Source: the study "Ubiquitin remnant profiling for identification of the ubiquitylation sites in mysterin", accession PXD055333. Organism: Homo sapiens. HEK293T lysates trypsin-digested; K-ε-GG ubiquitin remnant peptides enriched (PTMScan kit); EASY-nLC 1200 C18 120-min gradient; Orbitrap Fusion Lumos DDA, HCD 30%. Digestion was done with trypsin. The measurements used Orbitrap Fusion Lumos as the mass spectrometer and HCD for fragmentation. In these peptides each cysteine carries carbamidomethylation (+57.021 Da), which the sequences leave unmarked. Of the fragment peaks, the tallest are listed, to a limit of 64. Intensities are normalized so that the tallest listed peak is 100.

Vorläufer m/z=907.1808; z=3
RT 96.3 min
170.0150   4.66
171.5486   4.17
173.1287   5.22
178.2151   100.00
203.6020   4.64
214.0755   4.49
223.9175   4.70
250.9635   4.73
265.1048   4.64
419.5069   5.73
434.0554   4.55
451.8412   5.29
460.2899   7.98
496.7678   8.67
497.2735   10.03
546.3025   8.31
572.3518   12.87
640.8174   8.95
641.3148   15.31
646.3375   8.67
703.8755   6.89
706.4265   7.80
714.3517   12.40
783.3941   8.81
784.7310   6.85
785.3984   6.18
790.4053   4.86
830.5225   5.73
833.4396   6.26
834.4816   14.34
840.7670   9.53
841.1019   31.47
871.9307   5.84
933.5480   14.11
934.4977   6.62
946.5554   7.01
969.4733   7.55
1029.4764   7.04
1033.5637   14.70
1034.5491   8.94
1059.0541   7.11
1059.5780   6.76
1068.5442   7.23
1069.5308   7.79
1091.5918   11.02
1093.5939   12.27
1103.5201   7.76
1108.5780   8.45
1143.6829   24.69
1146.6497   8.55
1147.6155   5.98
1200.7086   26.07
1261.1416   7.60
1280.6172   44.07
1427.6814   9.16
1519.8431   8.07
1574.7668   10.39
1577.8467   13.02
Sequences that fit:
1) VPFIHVGNQVVSELGPIVQFVK[+114.0429]AK	tentative
2) VPFIHVGNQVVSELGPIVQFVKAK[+114.0429]	tentative
From protein: Metaxin-2 (MTX2, O75431)
Peaks accounted for for the leading candidate: 460.2899 -> y3, 706.4265 -> y5, 834.4816 -> y6, 933.5480 -> y7, 1143.6829 -> y9, 572.3518 -> y9++, 1200.7086 -> y10, 496.7678 -> b9++, 1091.5918 -> b10, 546.3025 -> b10++, 703.8755 -> b13++, 1519.8431 -> b14, 497.2735 -> b9++ iso1
Further peaks fit a co-eluting peptide: TVPAHVETVVLFFPDVWHCLPTR (3+), giving 646.3375 -> y5, 783.3941 -> y6, 934.4977 -> b9, 969.4733 -> y7, 1033.5637 -> b10, 1068.5442 -> y8, 1146.6497 -> b11, 1280.6172 -> y10, 1427.6814 -> y11